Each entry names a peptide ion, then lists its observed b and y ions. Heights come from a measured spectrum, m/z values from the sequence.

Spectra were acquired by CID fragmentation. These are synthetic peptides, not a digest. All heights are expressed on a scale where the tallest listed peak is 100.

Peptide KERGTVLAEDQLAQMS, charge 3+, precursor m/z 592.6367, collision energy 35
> 236.137,1 "b4 2+"
> 237.090,4 "y2"
> 258.145,1 "b2"
> 286.661,1 "b5 2+"
> 336.195,1 "b6 2+"
> 365.149,3 "y3"
> 392.737,3 "b7 2+"
> 414.246,1 "b3"
> 428.256,3 "b8 2+"
> 436.186,2 "y4"
> 471.267,6 "b4"
> 492.777,4 "b9 2+"
> 549.270,3 "y5"
> 550.291,4 "b10 2+"
> 572.315,2 "b5"
> 614.320,4 "b11 2+"
> 670.862,8 "b12 2+"
> 671.383,8 "b6"
> 677.329,1 "y6"
> 706.381,23 "b13 2+"
> 759.883,1 "y14 2+"
> 770.410,100 "b14 2+"
> 784.468,1 "b7"
> 792.356,2 "y7"
> 824.404,6 "y15 2+"
> 835.930,39 "b15 2+"
> 855.505,1 "b8"
> 921.398,1 "y8"
> 984.547,1 "b9"
> 992.435,1 "y9"
> 1099.574,1 "b10"
> 1105.519,1 "y10"

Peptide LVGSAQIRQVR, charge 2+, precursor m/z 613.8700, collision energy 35
> 175.119,12 "y1"
> 213.160,18 "b2"
> 270.181,8 "b3"
> 274.187,13 "y2"
> 336.219,4 "y5 2+"
> 357.213,5 "b4"
> 400.248,8 "y6 2+"
> 402.246,50 "y3"
> 413.251,4 "b8 2+"
> 428.250,8 "b5"
> 435.767,15 "y7 2+"
> 477.280,7 "b9 2+"
> 479.283,13 "y8 2+"
> 507.794,51 "y9 2+"
> 556.309,15 "b6"
> 557.328,34 "y10 2+"
> 558.347,12 "y4"
> 669.393,7 "b7"
> 671.431,8 "y5"
> 799.490,5 "y6"
> 825.494,35 "b8"
> 870.527,4 "y7"
> 953.553,23 "b9"
> 957.559,2 "y8"
> 1014.580,17 "y9"
> 1052.621,100 "b10"
> 1113.649,1 "y10"

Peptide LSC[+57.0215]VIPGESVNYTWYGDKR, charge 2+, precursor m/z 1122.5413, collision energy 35
> 361.154,1 "b3"
> 418.241,1 "y3"
> 460.222,9 "b4"
> 475.262,2 "y4"
> 573.307,6 "b5"
> 638.326,4 "y5"
> 651.317,1 "y10 2+"
> 670.359,1 "b6"
> 694.833,1 "y11 2+"
> 759.355,1 "y12 2+"
> 787.865,1 "y13 2+"
> 824.405,6 "y6"
> 836.392,31 "y14 2+"
> 856.423,3 "b8"
> 892.934,10 "y15 2+"
> 925.453,8 "y7"
> 942.468,2 "y16 2+"
> 943.455,1 "b9"
> 1022.483,5 "y17 2+"
> 1042.524,2 "b10"
> 1065.999,1 "y18 2+"
> 1088.516,3 "y8"
> 1156.567,1 "b11"
> 1202.559,9 "y9"
> 1301.627,3 "y10"
> 1319.630,2 "b12"
> 1388.659,12 "y11"
> 1420.678,2 "b13"
> 1517.702,2 "y12"
> 1574.723,5 "y13"
> 1606.757,1 "b14"
> 1671.776,100 "y14"
> 1769.820,1 "b15"
> 1784.860,4 "y15"
> 1826.842,1 "b16"
> 1941.869,3 "b17"

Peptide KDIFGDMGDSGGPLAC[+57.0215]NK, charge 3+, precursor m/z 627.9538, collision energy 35
> 211.097,2 "y3 2+"
> 244.129,3 "b2"
> 261.156,11 "y2"
> 281.155,1 "b5 2+"
> 303.157,1 "y5 2+"
> 351.684,100 "y6 2+"
> 357.213,9 "b3"
> 380.195,33 "y7 2+"
> 404.189,6 "b7 2+"
> 408.705,16 "y8 2+"
> 421.186,52 "y3"
> 432.700,1 "b8 2+"
> 452.221,14 "y9 2+"
> 490.213,8 "b9 2+"
> 492.223,60 "y4"
> 504.282,14 "b4"
> 509.735,5 "y10 2+"
> 533.729,36 "b10 2+"
> 538.245,10 "y11 2+"
> 561.303,6 "b5"
> 562.240,23 "b11 2+"
> 590.751,45 "b12 2+"
> 603.766,6 "y12 2+"
> 605.308,16 "y5"
> 639.277,8 "b13 2+"
> 676.330,11 "b6"
> 689.790,32 "y14 2+"
> 695.819,40 "b14 2+"
> 702.360,68 "y6"
> 731.338,66 "b15 2+"
> 759.382,23 "y7"
> 763.324,11 "y15 2+"
> 807.371,10 "b7"
> 811.353,32 "b16 2+"
> 816.403,27 "y8"
> 819.866,43 "y16 2+"
> 864.392,4 "b8"
> 868.374,28 "b17 2+"
> 877.380,5 "y17 2+"
> 903.435,6 "y9"
> 979.419,15 "b9"
> 1018.462,1 "y10"
> 1066.451,10 "b10"
> 1075.484,1 "y11"
> 1123.472,14 "b11"
> 1180.494,26 "b12"
> 1525.641,1 "y15"

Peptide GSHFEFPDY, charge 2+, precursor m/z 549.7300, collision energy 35
> 182.081,20 "y1"
> 215.098,1 "b4 2+"
> 282.120,1 "b3"
> 297.108,9 "y2"
> 353.153,1 "b6 2+"
> 394.161,85 "y3"
> 401.680,19 "b7 2+"
> 429.188,3 "b4"
> 459.193,33 "b8 2+"
> 477.703,1 "y7 2+"
> 521.219,4 "y8 2+"
> 541.229,34 "y4"
> 558.231,13 "b5"
> 670.272,1 "y5"
> 705.299,100 "b6"
> 802.352,11 "b7"
> 817.340,2 "y6"
> 917.379,48 "b8"
> 954.399,1 "y7"

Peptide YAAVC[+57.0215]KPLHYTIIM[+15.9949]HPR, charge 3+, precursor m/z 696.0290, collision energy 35
> 205.119,1 "y3 2+"
> 235.108,20 "b2"
> 272.172,10 "y2"
> 278.637,2 "y4 2+"
> 306.145,19 "b3"
> 335.179,3 "y5 2+"
> 347.173,1 "b6 2+"
> 405.213,10 "b4"
> 409.231,14 "y3"
> 442.245,11 "y7 2+"
> 452.241,4 "b8 2+"
> 520.771,14 "b9 2+"
> 556.266,15 "y4"
> 565.244,13 "b5"
> 592.306,19 "y9 2+"
> 602.303,22 "b10 2+"
> 648.848,8 "y10 2+"
> 652.826,35 "b11 2+"
> 669.350,71 "y5"
> 697.374,1 "y11 2+"
> 709.368,13 "b12 2+"
> 761.422,16 "y12 2+"
> 765.911,9 "b13 2+"
> 782.434,18 "y6"
> 790.392,7 "b7"
> 839.428,27 "b14 2+"
> 841.437,100 "y13 2+"
> 883.482,42 "y7"
> 890.971,20 "y14 2+"
> 903.476,10 "b8"
> 907.958,9 "b15 2+"
> 926.490,68 "y15 2+"
> 956.484,6 "b16 2+"
> 962.008,4 "y16 2+"
> 1040.535,8 "b9"
> 1046.545,21 "y8"
> 1183.604,2 "y9"
> 1203.598,1 "b10"
> 1296.688,1 "y10"
> 1393.741,1 "y11"
> 1417.730,1 "b12"

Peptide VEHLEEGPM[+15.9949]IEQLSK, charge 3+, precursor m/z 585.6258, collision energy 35
> 229.118,2 "b2"
> 234.145,19 "y2"
> 238.147,1 "y4 2+"
> 240.134,1 "b4 2+"
> 304.656,1 "b5 2+"
> 347.229,10 "y3"
> 359.211,6 "y6 2+"
> 366.177,5 "b3"
> 369.177,1 "b6 2+"
> 397.688,2 "b7 2+"
> 446.214,27 "b8 2+"
> 475.287,23 "y4"
> 479.261,12 "b4"
> 481.255,85 "y8 2+"
> 509.766,72 "y9 2+"
> 519.732,61 "b9 2+"
> 574.287,22 "y10 2+"
> 576.274,35 "b10 2+"
> 604.330,69 "y5"
> 608.304,18 "b5"
> 638.808,6 "y11 2+"
> 640.795,23 "b11 2+"
> 695.350,9 "y12 2+"
> 704.824,24 "b12 2+"
> 717.414,100 "y6"
> 737.346,35 "b6"
> 761.366,49 "b13 2+"
> 763.880,8 "y13 2+"
> 794.368,56 "b7"
> 804.882,37 "b14 2+"
> 828.401,2 "y14 2+"
> 864.450,14 "y7"
> 891.421,2 "b8"
> 961.502,3 "y8"
> 1018.524,1 "y9"
> 1038.456,14 "b9"
> 1147.566,1 "y10"
> 1151.540,2 "b10"
> 1276.609,1 "y11"
> 1280.583,1 "b11"
> 1408.641,1 "b12"